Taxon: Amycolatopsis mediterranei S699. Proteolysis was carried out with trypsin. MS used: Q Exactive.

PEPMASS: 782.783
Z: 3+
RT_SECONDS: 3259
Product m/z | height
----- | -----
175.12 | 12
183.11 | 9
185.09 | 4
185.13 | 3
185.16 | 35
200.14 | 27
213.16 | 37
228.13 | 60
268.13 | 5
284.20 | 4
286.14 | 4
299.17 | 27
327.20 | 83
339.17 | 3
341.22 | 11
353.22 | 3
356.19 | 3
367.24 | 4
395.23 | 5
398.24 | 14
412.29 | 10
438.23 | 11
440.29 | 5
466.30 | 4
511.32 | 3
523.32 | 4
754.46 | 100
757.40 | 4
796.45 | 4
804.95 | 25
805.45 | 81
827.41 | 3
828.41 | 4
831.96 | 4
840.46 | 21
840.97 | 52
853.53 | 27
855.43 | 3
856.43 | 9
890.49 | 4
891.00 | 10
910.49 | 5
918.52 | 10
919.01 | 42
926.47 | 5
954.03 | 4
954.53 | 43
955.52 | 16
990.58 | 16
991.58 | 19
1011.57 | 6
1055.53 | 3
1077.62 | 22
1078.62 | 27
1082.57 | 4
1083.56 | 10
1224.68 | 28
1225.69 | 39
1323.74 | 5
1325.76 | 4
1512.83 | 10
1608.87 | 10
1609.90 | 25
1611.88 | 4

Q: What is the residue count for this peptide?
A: 23 residues long.

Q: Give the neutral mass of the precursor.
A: In daltons, 2345.327, from (m/z − 1.00728) × 3.

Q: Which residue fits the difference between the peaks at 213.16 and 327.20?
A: They sit 114.04 apart, and that matches asparagine (N) (residue mass 114.04).

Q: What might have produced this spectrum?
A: {"VLNLAGVAPSTVFSHVPLANALR": "secure"}

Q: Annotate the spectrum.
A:
| m/z | ion |
|---|---|
| 175.12 | y1 |
| 185.09 | int(PS) |
| 185.13 | int(LA) |
| 185.16 | a2 |
| 200.14 | int(LN-CO) |
| 213.16 | b2 |
| 228.13 | int(LN) |
| 268.13 | int(PST-H2O) |
| 286.14 | int(PST) |
| 299.17 | int(NLA) |
| 327.20 | b3 |
| 341.22 | int(LNL) |
| 356.19 | int(NLAG) |
| 412.29 | a4 |
| 440.29 | b4 |
| 511.32 | b5 |
| 754.46 | y7 |
| 796.45 | y15-NH3(2+) |
| 804.95 | y15(2+) |
| 831.96 | y16-NH3(2+) |
| 840.46 | y16(2+) |
| 853.53 | y8 |
| 918.52 | y18(2+) |
| 954.03 | y19(2+) |
| 990.58 | y9 |
| 991.58 | y9 M+1 |
| 1077.62 | y10 |
| 1078.62 | y10 M+1 |
| 1224.68 | y11 |
| 1225.69 | y11 M+1 |
| 1323.74 | y12 |
| 1608.87 | y15 |

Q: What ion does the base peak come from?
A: m/z 754.46 is assigned as y7, that is, the last 7 residues (PLANALR), charge 1+.

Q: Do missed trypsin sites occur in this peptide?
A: No missed cleavages.

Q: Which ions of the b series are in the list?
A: b2, b3, b4 and b5.